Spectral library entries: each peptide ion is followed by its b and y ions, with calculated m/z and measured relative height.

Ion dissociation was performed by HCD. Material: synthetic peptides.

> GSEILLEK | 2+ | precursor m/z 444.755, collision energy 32
(145.061,40) = b(2)
(147.113,47) = y(1)
(251.665,5) = y(4)^2
(274.103,21) = b(3)
(276.155,71) = y(2)
(308.207,1) = y(5)^2
(387.187,8) = b(4)
(389.239,87) = y(3)
(500.271,2) = b(5)
(502.324,100) = y(4)
(615.408,79) = y(5)
(744.450,40) = y(6)

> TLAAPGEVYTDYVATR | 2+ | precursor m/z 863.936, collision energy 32
(175.119,3) = y(1)
(215.139,41) = b(2)
(276.167,2) = y(2)
(286.176,55) = b(3)
(347.204,5) = y(3)
(357.213,7) = b(4)
(446.272,3) = y(4)
(609.336,24) = y(5)
(685.833,28) = y(12)^2
(721.352,5) = y(13)^2
(724.362,8) = y(6)
(825.410,19) = y(7)
(988.473,41) = y(8)
(1087.542,24) = y(9)
(1216.584,8) = y(10)
(1273.606,19) = y(11)
(1370.659,100) = y(12)
(1441.696,8) = y(13)
(1512.733,8) = y(14)

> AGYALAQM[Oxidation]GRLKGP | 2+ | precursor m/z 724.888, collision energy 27
(173.092,30) = y(2)
(292.129,60) = b(3)
(301.187,30) = y(3)
(363.166,80) = b(4)
(476.250,40) = b(5)
(487.266,10) = y(9)^2
(518.256,10) = b(10)^2
(543.808,30) = y(10)^2
(547.287,30) = b(6)
(574.798,20) = b(11)^2
(579.327,30) = y(11)^2
(627.394,30) = y(6)
(638.845,90) = b(12)^2
(660.858,20) = y(12)^2
(667.356,100) = b(13)^2
(675.346,20) = b(7)
(774.429,30) = y(7)
(902.488,50) = y(8)
(973.525,70) = y(9)
(1035.504,10) = b(10)
(1086.609,30) = y(10)
(1148.588,30) = b(11)
(1276.683,10) = b(12)

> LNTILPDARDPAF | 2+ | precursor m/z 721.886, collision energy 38
(166.086,3) = y(1)
(228.134,50) = b(2)
(237.123,2) = y(2)
(329.182,59) = b(3)
(334.176,10) = y(3)
(442.266,7) = b(4)
(444.714,5) = y(8)^2
(449.203,3) = y(4)
(605.304,3) = y(5)
(676.341,100) = y(6)
(791.368,8) = y(7)
(888.421,78) = y(8)
(1001.505,33) = y(9)
(1109.595,1) = b(10)
(1114.589,8) = y(10)
(1215.637,7) = y(11)

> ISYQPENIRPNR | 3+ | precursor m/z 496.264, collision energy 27
(175.119,2) = y(1)
(201.123,9) = b(2)
(385.225,3) = y(6)^2
(386.215,2) = y(3)
(492.245,1) = b(4)
(498.273,77) = y(8)^2
(562.302,22) = y(9)^2
(643.834,69) = y(10)^2
(687.350,100) = y(11)^2

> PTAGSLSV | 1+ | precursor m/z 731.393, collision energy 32
(199.108,62) = b(2)
(205.118,24) = y(2)
(270.145,53) = b(3)
(318.202,11) = y(3)
(327.166,79) = b(4)
(414.198,100) = b(5)
(527.282,48) = b(6)
(533.293,20) = y(6)
(614.314,30) = b(7)
(634.341,8) = y(7)

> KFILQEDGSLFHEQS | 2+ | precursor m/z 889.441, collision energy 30
(234.108,12) = y(2)
(276.171,40) = b(2)
(363.151,12) = y(3)
(389.255,72) = b(3)
(500.210,100) = y(4)
(502.339,48) = b(4)
(630.397,24) = b(5)
(647.278,44) = y(5)
(708.370,64) = b(12)^2
(759.440,16) = b(6)
(760.362,12) = y(6)
(772.891,96) = b(13)^2
(836.920,72) = b(14)^2
(847.394,8) = y(7)
(874.467,32) = b(7)
(904.416,40) = y(8)
(1018.520,16) = b(9)
(1019.443,32) = y(9)
(1131.604,28) = b(10)
(1148.485,40) = y(10)
(1276.544,24) = y(11)
(1278.673,52) = b(11)
(1389.628,36) = y(12)
(1415.732,12) = b(12)
(1502.712,12) = y(13)

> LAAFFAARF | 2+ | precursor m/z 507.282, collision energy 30
(185.128,74) = b(2)
(256.166,31) = b(3)
(393.224,6) = y(3)
(464.262,42) = y(4)
(611.330,82) = y(5)
(758.398,54) = y(6)
(829.436,100) = y(7)
(900.473,40) = y(8)

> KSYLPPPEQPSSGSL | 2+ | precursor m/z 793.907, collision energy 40
(132.102,38) = y(1)
(216.134,19) = b(2)
(219.134,62) = y(2)
(276.155,9) = y(3)
(363.187,8) = y(4)
(379.198,10) = b(3)
(450.219,5) = y(5)
(492.282,61) = b(4)
(547.272,100) = y(6)
(589.334,33) = b(5)
(675.331,5) = y(7)
(686.387,11) = b(6)
(901.426,12) = y(9)
(912.483,19) = b(8)
(998.479,57) = y(10)
(1040.541,32) = b(9)
(1095.532,29) = y(11)